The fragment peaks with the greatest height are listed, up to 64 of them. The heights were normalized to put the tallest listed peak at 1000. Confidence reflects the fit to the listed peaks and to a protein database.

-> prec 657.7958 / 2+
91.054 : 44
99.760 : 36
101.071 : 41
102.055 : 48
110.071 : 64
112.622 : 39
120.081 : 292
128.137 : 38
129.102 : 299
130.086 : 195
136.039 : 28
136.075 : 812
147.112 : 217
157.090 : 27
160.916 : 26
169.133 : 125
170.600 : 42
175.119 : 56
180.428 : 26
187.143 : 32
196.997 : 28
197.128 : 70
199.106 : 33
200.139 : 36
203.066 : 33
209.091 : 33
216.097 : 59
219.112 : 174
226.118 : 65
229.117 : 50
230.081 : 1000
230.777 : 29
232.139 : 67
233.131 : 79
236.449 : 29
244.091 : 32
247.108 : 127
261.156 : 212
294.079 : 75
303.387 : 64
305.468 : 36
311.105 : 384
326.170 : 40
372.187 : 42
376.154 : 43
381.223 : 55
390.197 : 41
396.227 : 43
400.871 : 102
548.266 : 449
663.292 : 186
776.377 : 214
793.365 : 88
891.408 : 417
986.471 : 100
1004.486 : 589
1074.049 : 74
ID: YM[Oxidation]IDLDGTENK
Confidence in the match: 99%
Mods: oxidation on M2
Matched intensity: 59%
Cleavages seen: 8 of 10
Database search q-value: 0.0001
Order not fixed by the main ion series: Y1-M2, G7-T8
Annotation: 102.055 = imm(E); 129.102 = y1-H2O; 130.086 = y1-NH3; 136.075 = imm(Y); 147.112 = y1; 216.097 = internal EN-CO; 229.117 = internal ID; 244.091 = internal EN; 247.108 = b2-CH4SO; 261.156 = y2; 311.105 = b2; 372.187 = y3-H2O; 376.154 = internal M[Oxidation]ID; 390.197 = y3; 548.266 = y5; 663.292 = y6; 776.377 = y7; 891.408 = y8; 986.471 = y9-H2O; 1004.486 = y9

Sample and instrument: Sample organism: Schistosoma mansoni. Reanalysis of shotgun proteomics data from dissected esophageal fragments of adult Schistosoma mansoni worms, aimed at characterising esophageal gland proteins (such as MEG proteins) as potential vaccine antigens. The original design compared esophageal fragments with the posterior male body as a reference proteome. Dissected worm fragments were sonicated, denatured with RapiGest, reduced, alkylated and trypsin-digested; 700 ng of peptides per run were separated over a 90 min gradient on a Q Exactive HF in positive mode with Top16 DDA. Experimental condition: material: esophageal fragment of adult worm; time: adult, 45 days after mouse infection. Proteolytic enzyme: trypsin. Instrument of acquisition: Q Exactive HF.